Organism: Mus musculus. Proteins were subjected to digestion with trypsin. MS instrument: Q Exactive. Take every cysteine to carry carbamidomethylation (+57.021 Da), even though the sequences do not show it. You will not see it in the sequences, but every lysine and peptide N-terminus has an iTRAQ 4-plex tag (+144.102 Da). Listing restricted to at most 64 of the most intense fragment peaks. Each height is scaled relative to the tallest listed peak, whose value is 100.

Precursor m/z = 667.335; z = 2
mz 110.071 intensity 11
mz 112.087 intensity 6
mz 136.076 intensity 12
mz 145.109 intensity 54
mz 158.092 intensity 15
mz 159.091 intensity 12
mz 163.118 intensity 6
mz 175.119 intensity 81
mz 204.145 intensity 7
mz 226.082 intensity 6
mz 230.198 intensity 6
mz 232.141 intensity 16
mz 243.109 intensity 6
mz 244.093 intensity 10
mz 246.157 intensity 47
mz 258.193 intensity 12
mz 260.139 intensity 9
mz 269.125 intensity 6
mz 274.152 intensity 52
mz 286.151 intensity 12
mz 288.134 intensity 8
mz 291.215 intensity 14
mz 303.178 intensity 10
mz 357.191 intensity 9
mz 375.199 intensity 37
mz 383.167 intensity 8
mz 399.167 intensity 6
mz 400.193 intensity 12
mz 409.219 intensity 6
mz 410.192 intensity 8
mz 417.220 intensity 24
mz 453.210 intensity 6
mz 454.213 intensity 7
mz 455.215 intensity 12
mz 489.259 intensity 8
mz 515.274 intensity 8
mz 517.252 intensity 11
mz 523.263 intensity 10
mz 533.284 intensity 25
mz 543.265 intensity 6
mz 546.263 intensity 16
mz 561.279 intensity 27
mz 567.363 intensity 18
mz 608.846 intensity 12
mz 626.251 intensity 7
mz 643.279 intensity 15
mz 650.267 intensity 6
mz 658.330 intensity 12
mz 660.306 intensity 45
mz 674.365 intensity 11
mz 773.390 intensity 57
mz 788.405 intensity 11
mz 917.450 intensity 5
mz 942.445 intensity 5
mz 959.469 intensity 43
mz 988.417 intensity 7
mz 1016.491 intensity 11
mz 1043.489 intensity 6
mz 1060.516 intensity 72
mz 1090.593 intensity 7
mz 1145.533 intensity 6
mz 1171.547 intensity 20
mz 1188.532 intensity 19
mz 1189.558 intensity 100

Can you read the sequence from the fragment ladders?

With a charge of 2+, the precursor at m/z 667.335 amounts to 1332.655 Da as a neutral molecule.

y ions, from the C-terminus, starting at water plus a proton (19.018):
y1 175.119: +156.101 = R
y2 303.178: +128.059 = Q
y3 417.220: +114.042 = N
y4 546.263: +129.043 = E
y5 660.306: +114.043 = N
y6 773.390: +113.084 = L/I
y7 959.469: +186.079 = W
y8 1060.516: +101.047 = T
Last y -> MH+ (whole peptide): 273.15 = E with the terminal +144.10

Take a proton (1.007) as the start and read the b series from the N-terminus:
b1 274.152: +273.145 = E with the terminal +144.10
b2 375.199: +101.047 = T
b3 561.279: +186.080 = W
b4 674.365: +113.086 = L/I
b5 788.405: +114.040 = N
b6 917.450: +129.045 = E
From the last b ion to the whole peptide (MH+, less water): 398.20 = a gap, not read here

The spectrum matches ETWLNENQR, whose calculated mass is 1332.654 Da. Telling L from I takes more than these masses.

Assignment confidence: 99%
Identified fragments:
112.09 immonium R-NH3
145.11 cleaved tag
158.09 y1-NH3
159.09 immonium W
175.12 y1
226.08 int. NE-H2O
243.11 int. NQ
244.09 int. NE
246.16 a1
260.14 int. TW-CO
274.15 b1
286.15 y2-NH3
288.13 int. TW
303.18 y2
357.19 b2-H2O
375.20 b2
400.19 y3-NH3
417.22 y3
533.28 a3
543.27 b3-H2O
546.26 y4
561.28 b3
643.28 y5-NH3
658.33 parent-H2O(2+)
660.31 y5
674.37 b4
773.39 y6
788.41 b5
917.45 b6
942.45 y7-NH3
959.47 y7
1043.49 y8-NH3
1060.52 y8